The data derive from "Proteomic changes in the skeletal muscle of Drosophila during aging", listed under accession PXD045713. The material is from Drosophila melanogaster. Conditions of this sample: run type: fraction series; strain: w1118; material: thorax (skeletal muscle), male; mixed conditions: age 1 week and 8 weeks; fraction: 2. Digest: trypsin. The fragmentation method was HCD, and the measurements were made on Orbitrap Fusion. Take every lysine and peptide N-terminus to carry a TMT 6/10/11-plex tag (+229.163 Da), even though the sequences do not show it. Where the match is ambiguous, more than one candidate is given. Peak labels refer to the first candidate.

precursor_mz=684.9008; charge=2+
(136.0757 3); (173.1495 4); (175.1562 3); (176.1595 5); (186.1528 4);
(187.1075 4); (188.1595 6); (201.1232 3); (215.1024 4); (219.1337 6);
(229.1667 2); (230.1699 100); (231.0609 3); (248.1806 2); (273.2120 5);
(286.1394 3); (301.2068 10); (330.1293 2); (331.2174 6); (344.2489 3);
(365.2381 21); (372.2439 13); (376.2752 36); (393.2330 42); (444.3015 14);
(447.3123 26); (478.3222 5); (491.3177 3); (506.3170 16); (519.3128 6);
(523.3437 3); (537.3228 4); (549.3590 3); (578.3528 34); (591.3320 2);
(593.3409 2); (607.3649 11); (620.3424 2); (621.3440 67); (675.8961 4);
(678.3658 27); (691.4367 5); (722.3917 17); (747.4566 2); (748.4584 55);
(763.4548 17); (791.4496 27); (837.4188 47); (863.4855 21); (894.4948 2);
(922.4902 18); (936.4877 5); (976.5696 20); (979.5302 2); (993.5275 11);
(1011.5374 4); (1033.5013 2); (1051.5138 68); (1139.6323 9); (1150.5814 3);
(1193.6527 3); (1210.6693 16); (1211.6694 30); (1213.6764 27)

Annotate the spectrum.
136.08 -> imm(Y); 230.17 -> tag ion; 286.14 -> int(LDG); 365.24 -> a1; 376.28 -> y1; 393.23 -> b1; 447.31 -> y2; 478.32 -> a2; 506.32 -> b2; 578.35 -> y3; 621.34 -> b3; 675.90 -> precursor-H2O(2+); 678.37 -> b4; 691.44 -> y4; 748.46 -> y5; 763.45 -> a5; 791.45 -> b5; 863.49 -> y6; 894.49 -> a6; 922.49 -> b6; 976.57 -> y7; 993.53 -> b7

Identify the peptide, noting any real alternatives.
YLDGIMAK 0.99

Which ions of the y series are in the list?
y1, y2, y3, y4, y5, y6 and y7.

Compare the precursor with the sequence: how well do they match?
Theoretical m/z = 684.9017, thus error = -1.3 ppm.

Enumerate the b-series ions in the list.
b1, b2, b3, b4, b5, b6 and b7.